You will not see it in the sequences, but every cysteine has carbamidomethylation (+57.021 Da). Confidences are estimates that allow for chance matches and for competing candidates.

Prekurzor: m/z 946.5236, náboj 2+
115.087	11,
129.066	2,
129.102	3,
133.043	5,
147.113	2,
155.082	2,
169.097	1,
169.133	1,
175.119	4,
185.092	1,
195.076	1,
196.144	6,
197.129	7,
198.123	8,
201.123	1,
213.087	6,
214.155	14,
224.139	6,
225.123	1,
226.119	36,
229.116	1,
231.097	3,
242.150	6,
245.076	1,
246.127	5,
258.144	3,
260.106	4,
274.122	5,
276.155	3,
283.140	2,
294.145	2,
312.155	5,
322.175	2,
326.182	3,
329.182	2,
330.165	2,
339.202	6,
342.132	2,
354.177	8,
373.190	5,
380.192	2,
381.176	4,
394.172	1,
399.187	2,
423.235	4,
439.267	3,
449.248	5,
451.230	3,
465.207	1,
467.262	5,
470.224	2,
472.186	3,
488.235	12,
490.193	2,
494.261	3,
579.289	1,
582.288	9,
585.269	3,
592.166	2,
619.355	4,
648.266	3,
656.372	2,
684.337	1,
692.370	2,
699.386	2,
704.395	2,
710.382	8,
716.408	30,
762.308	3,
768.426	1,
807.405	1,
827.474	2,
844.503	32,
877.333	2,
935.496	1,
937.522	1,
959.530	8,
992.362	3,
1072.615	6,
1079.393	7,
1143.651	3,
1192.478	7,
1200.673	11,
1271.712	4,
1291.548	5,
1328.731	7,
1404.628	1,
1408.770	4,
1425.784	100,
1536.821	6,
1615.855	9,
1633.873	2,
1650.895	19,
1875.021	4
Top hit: QLPQPGAGALDKPPVFTR
Probability: 99%
Elemental formula: C86H138N24O24
Monoisotopic mass: 1891.0316 Da
Share of listed intensity explained: 66%
Protein: Adenylyl cyclase-associated protein (LOC118271515, A0A9R0D7G0)
Protein's organism: Spodoptera frugiperda
Measured neutral mass: 1891.033 Da
Assigned peaks: y1 (175.119), y3 (423.235), y5 (619.355), y6 (716.408), y7 (844.503), y8 (959.530), y9 (1072.615), y10 (1143.651), y11 (1200.673), y12 (1271.712), y13 (1328.731), y14 (1425.784), y16 (1650.895), b2 (242.150), b3 (339.202), b4 (467.262), b7 (692.370), y6-NH3 (699.386), y7-NH3 (827.474), y14-H2O++ (704.395), y15-NH3 (1536.821), y15-H2O++ (768.426), y16-NH3 (1633.873), b2-H2O (224.139), b2-NH3 (225.123), b3-NH3 (322.175), b4-H2O (449.248), a2 (214.155), a4 (439.267), prec-H2O++ (937.522), int GA (129.066), int PG (155.082), int PV-CO (169.133), int PV (197.129), int PQ-CO (198.123), int LD-CO (201.123), int PQ (226.119), int LD (229.116), int QPG (283.140), int QPGA (354.177), int PQPG (380.192), int PQPGA (451.230)

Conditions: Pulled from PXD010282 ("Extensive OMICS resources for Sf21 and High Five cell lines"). Species in the dataset: Spodoptera frugiperda and Trichoplusia ni. Conditions of this sample: strain: Sf21; material: cells; extract: tryptic peptides, high pH reversed-phase prefractionated; method: MaxQuant Andromeda peak list, HCD FTMS. Digested with trypsin. Where isotope peaks gave a fragment's charge, it was converted to its singly charged m/z.